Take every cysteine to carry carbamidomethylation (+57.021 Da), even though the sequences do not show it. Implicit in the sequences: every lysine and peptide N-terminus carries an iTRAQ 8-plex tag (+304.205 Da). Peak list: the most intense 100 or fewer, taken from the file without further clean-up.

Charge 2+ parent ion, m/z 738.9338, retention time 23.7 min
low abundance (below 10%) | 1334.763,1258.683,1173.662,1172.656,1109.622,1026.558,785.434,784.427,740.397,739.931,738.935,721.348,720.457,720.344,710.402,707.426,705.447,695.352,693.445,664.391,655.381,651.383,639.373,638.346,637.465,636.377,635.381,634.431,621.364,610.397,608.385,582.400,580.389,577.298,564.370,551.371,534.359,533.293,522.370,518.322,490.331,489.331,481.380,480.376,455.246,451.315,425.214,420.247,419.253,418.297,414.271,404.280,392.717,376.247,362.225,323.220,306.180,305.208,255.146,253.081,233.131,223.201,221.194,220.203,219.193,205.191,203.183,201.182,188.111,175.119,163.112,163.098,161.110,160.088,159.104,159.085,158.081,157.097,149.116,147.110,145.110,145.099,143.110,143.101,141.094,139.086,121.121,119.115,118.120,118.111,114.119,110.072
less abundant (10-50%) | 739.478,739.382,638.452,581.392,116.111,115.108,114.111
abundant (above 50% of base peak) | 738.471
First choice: NVHELEK (good, 90%)
Theoretical neutral mass: 1475.8558 Da; Precursor error: -1.8 ppm; Bond coverage: 5 of 6; Protein's organism: Penaeus vannamei; Neutral mass: 1475.853 Da; Residues the ladder does not order: L5-E6
Labelled peaks: {"110.072": "H immonium", "114.111": "tag reporter", "114.119": "tag reporter", "115.108": "tag reporter", "116.111": "tag reporter", "118.111": "tag reporter", "118.120": "tag reporter", "119.115": "tag reporter", "121.121": "tag reporter", "392.717": "b4++", "419.253": "b1+", "451.315": "y1+", "490.331": "a2+", "518.322": "b2+", "638.346": "b3-NH3+", "655.381": "b3+", "693.445": "y3+", "738.935": "prec++", "784.427": "b4+", "785.434": "b4+ M+1", "1026.558": "b6+"}

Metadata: Taxon: Penaeus vannamei. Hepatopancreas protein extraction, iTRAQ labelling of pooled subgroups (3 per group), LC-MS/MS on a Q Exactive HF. The protease here was trypsin. The data come from Q Exactive HF.